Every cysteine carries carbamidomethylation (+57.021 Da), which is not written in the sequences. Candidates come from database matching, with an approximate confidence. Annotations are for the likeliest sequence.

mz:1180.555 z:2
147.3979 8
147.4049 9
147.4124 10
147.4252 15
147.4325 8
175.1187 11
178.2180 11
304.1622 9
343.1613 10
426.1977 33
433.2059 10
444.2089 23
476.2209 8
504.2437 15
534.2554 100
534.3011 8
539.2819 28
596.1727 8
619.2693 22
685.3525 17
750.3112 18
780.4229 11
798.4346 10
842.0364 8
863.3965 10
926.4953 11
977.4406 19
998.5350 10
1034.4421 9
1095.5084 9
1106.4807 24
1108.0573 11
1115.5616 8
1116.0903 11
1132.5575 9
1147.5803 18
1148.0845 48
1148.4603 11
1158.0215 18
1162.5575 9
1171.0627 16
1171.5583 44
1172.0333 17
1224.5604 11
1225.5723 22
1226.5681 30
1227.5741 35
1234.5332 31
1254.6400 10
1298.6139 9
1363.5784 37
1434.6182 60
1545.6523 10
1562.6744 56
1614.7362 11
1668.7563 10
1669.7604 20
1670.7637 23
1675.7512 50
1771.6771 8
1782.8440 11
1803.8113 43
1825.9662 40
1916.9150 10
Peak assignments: 175.1187 y1 | 304.1622 y2 | 433.2059 y3 | 504.2437 y4 | 619.2693 y5 | 750.3112 y6 | 863.3965 y7 | 977.4406 y8 | 1106.4807 y9 | 1234.5332 y10 | 1363.5784 y11 | 1434.6182 y12 | 1562.6744 y13 | 1675.7512 y14 | 1803.8113 y15 | 1916.9150 y16 | 343.1613 b3 | 444.2089 b4 | 685.3525 b6 | 798.4346 b7 | 926.4953 b8 | 1254.6400 b11 | 1545.6523 y13-NH3 | 426.1977 b4-H2O | 539.2819 b5-H2O | 780.4229 b7-H2O | 1171.5583 parent-H2O++ | 1172.0333 parent-NH3++
Putative IDs:
- NDLTIQLQAEQENLMDAEER, probability 99%
Formula: C96H158N28O39S; Measured neutral mass: 2359.095 Da; Order taken from the database: N1-L3

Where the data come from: Sample details: run type: standard. Fragmentation technique: HCD. These are synthetic peptides, not a digest.